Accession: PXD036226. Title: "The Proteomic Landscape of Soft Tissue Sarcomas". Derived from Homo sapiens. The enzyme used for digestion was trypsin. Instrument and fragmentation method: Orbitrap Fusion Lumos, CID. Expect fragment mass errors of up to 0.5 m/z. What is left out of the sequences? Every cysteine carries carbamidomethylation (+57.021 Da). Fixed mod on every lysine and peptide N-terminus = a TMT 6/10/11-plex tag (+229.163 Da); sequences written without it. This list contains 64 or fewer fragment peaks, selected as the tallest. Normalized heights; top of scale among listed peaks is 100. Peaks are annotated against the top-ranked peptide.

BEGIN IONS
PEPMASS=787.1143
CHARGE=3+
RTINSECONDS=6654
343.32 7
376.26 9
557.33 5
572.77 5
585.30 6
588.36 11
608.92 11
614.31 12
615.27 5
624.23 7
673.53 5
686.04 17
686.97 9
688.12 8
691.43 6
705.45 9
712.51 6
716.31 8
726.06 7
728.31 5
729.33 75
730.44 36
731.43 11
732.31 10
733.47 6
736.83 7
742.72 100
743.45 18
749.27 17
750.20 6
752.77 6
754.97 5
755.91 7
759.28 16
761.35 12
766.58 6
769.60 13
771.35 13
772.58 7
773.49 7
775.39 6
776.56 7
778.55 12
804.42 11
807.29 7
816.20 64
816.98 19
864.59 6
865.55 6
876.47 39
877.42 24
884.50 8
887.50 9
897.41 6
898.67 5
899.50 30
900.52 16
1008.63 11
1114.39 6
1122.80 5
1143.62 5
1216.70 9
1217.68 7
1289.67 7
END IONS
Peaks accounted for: 729.33 = y7 | 876.47 = y8 | 1143.62 = y11 | 343.32 = b1 | 899.50 = b7 | 1216.70 = b10 | 608.92 = b10^2 | 686.04 = b12^2 | 742.72 = b13^2 | 816.20 = b14^2 | 864.59 = b15^2 | 1122.80 = b20^2 | 614.31 = y6-18 | 730.44 = y7 M+1 | 877.42 = y8 M+1 | 900.52 = b7 M+1 | 1217.68 = b10 M+1
Interpretation: IPPPPPAPYGPGIFPPPPPQP, strong, 90%
Modified residues: only the fixed ones | Chemical formula: C115[13C]4H172N23[15N]O26 | Precursor error: +9.8 ppm | Bond coverage: 8 of 20 | Protein: Submaxillary gland androgen-regulated protein 3B (SMR3B, P02814) | Location: 59-79 | Organism: Homo sapiens | Order taken from the database: P2-A7, P8-G10, P11-G12, P16-Q20